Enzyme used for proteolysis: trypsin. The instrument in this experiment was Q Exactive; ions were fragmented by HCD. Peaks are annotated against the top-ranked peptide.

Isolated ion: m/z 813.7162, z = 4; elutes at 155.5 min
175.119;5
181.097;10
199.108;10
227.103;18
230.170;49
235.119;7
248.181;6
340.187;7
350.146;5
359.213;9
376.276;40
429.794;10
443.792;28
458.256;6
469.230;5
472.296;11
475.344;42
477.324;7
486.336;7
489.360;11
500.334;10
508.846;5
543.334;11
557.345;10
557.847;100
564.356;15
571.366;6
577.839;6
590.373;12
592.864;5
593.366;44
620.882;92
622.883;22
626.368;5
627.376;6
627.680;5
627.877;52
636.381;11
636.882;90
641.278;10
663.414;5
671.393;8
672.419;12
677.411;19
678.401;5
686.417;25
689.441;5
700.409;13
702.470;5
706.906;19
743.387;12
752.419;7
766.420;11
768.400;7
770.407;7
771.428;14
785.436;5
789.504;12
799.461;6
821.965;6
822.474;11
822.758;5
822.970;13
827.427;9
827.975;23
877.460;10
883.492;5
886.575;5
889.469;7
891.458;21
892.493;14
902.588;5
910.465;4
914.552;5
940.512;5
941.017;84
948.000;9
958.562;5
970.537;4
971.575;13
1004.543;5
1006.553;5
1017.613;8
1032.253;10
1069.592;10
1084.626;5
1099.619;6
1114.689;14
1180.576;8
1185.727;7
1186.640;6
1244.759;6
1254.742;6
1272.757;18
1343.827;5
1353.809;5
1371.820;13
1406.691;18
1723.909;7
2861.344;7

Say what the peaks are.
{"b6^2+": 557.847, "y9^2+": 620.882, "b8^2+": 636.882, "y15^2+": 941.017, "b8-18^2+": 627.877, "intact tag": 230.170, "b7^2+": 593.366, "y2": 475.344, "y1": 376.276, "b4^2+": 443.792, "b9^2+": 686.417, "y13^2+": 827.975, "b9-18^2+": 677.411, "y11^2+": 706.906, "b8": 1272.757, "PE internal": 227.103, "y12^2+": 771.428, "b6": 1114.689, "y14^2+": 892.493, "y7": 971.575, "b9": 1371.820, "y4-17": 672.419, "y3": 590.373, "PE-28 internal": 199.108, "b5^2+": 500.334, "PELEGD internal": 641.278, "y18^2+": 1069.592, "PEL internal": 340.187, "b7": 1185.727, "b8-18": 1254.742, "a8": 1244.759, "b11^2+": 799.461, "y6": 914.552, "b15^2+": 1006.553, "precursor^3+": 1084.626, "y15^3+": 627.680, "a9": 1343.827, "PELE internal": 469.230, "b4": 886.575, "y14-18^2+": 883.492, "b9-18": 1353.809, "y4": 689.441, "y10^2+": 678.401, "y23^3+": 970.537}

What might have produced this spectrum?
[TMT6plex]-LK[TMT6plex]GEIDASVPELEGDLRGPQVDVK[TMT6plex]
Estimated probability: 0.99
Not ruled out: none in contention

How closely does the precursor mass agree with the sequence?
m/z calculated: 813.7168. Resulting error: -0.8 ppm.